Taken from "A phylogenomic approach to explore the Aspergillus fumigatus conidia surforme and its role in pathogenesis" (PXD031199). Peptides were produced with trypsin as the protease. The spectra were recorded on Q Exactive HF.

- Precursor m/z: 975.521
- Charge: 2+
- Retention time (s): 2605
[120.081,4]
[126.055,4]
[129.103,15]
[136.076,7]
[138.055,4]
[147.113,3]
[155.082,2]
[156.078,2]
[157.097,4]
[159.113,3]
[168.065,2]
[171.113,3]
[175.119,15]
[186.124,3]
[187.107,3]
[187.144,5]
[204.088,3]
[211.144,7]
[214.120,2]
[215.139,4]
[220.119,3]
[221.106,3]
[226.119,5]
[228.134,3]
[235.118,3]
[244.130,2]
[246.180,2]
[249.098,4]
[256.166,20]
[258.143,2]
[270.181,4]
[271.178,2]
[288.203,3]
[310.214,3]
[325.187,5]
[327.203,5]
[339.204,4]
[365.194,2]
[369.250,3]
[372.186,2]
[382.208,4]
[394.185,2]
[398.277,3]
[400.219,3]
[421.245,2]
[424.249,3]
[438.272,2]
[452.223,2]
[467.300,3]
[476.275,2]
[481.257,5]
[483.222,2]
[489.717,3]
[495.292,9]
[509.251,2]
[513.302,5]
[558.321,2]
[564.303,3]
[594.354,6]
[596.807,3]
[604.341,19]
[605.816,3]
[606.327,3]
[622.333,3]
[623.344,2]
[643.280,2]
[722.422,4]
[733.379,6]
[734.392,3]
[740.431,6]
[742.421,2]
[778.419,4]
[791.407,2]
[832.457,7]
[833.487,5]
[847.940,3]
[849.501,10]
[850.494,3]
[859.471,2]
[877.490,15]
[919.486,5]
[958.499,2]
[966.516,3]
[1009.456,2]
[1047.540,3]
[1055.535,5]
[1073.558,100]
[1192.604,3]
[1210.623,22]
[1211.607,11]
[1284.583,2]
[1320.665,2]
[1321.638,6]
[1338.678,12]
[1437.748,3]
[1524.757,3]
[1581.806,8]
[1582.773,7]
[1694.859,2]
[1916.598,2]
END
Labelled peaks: 129.103 -> a2; 155.082 -> PG internal; 157.097 -> b2; 159.113 -> SV-CO internal; 171.113 -> LG internal; 175.119 -> y1; 187.107 -> SV internal; 187.144 -> TL-CO internal; 215.139 -> TL internal; 226.119 -> GSV-H2O internal; 228.134 -> VQ internal; 235.118 -> HP internal; 244.130 -> GSV internal; 256.166 -> b3; 258.143 -> LGS internal; 270.181 -> GVL internal; 271.178 -> y2-NH3; 288.203 -> y2; 327.203 -> GVLG internal; 365.194 -> VQH internal; 369.250 -> b4; 372.186 -> GSVQ internal; 452.223 -> SVQH internal; 476.275 -> y4; 495.292 -> b6-H2O; 513.302 -> b6; 594.354 -> b7-H2O; 596.807 -> y12-H2O^2; 604.341 -> y6; 605.816 -> y12^2; 722.422 -> b8-H2O; 733.379 -> y7; 740.431 -> b8; 791.407 -> y16^2; 832.457 -> y8; 847.940 -> y17^2; 859.471 -> b9-H2O; 877.490 -> b9; 919.486 -> y9; 958.499 -> y10-H2O; 966.516 -> precursor-H2O^2; 1055.535 -> y11-H2O; 1073.558 -> y11; 1192.604 -> y12-H2O; 1210.623 -> y12; 1320.665 -> y13-H2O; 1321.638 -> y13-NH3; 1338.678 -> y13; 1437.748 -> y14; 1524.757 -> y15; 1581.806 -> y16; 1694.859 -> y17
Best hit: VGVLGSVQHPGSVEGASTLR [99%]
Backbone bonds with an ion: 15 of 19
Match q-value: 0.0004
Precursor neutral mass: 1949.027 Da
Residues whose order the peaks leave open: V1-G2, P10-G11, G15-A16, S17-T18